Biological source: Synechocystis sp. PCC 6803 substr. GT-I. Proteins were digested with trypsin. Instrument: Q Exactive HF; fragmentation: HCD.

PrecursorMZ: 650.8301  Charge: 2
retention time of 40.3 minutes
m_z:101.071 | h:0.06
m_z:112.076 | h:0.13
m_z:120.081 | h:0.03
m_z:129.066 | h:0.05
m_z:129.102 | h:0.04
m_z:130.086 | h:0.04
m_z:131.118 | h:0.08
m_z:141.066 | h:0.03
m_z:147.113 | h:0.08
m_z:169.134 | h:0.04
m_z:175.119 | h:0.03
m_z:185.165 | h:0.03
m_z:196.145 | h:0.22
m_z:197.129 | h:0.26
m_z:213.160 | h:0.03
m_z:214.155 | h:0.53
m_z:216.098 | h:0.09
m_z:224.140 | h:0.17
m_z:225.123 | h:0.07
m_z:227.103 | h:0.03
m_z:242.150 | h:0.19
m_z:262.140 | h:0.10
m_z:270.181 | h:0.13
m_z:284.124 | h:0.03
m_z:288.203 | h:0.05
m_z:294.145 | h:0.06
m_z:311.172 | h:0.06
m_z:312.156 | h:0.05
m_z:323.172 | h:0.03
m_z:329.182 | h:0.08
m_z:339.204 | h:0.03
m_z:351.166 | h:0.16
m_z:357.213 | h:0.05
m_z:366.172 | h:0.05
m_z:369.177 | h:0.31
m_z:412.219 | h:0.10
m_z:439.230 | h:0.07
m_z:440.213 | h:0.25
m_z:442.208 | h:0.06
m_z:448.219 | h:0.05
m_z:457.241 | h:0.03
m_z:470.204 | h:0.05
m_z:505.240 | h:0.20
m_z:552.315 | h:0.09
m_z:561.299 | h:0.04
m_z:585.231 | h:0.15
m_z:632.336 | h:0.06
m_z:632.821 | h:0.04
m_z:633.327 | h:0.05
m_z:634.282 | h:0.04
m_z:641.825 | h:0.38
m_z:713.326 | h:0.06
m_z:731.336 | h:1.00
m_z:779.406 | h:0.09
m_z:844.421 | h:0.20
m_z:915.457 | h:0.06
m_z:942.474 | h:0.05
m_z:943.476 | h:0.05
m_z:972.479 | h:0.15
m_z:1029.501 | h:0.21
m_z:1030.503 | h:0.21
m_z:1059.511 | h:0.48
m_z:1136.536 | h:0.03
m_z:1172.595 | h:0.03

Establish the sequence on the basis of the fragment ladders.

For the precursor at m/z 650.8301 in charge state 2+, the neutral mass is 1299.646 Da.

With water plus a proton (19.018) as the starting point, the y ladder from the C-terminus reads:
y1 147.113: +128.095 = K
y2 262.140: +115.027 = D
y3 448.219: +186.079 = W
y4 505.240: +57.021 = G
y5 634.282: +129.042 = E
y6 731.336: +97.054 = P
y7 844.421: +113.085 = L/I
y8 915.457: +71.036 = A
y9 972.479: +57.022 = G
y10 1059.511: +87.032 = S
y11 1172.595: +113.084 = L/I
From the final y ion to the full peptide (MH+): 128.06 = Q

b ladder from the N-terminus, baseline proton = 1.007:
b2 242.150: +241.143 = a mass that would fit L/I + Q
b3 329.182: +87.032 = S
b? 457.241: +128.059 = a mass that would fit Q, or A + G

The peptide matched here is QLSGALPEGWDK; its mass is calculated as 1299.646 Da. These steps cannot tell L from I.

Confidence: 99%
Ions assigned: 731.336 y6, 214.155 a2, 1059.511 y10, 641.825 precursor-H2O++, 369.177 b4-NH3, 440.213 b5-NH3, 505.240 y4, 844.421 y7, 242.150 b2, 224.140 b2-H2O, 972.479 y9, 585.231 int(PEGWD), 262.140 y2, 552.315 b6-H2O, 216.098 int(SGA), 147.113 y1, 329.182 b3, 439.230 b5-H2O, 225.123 b2-NH3, 713.326 y6-H2O, 915.457 y8, 311.172 b3-H2O, 101.071 a1, 366.172 y6++, 312.156 b3-NH3, 470.204 int(PEGW), 129.066 int(GA), 448.219 y3, 634.282 y5, 129.102 y1-H2O, 130.086 y1-NH3, 284.124 int(PEG), 339.204 int(GALP), 227.103 int(PE), 1172.595 y11, 1136.536 b11-H2O, 457.241 b5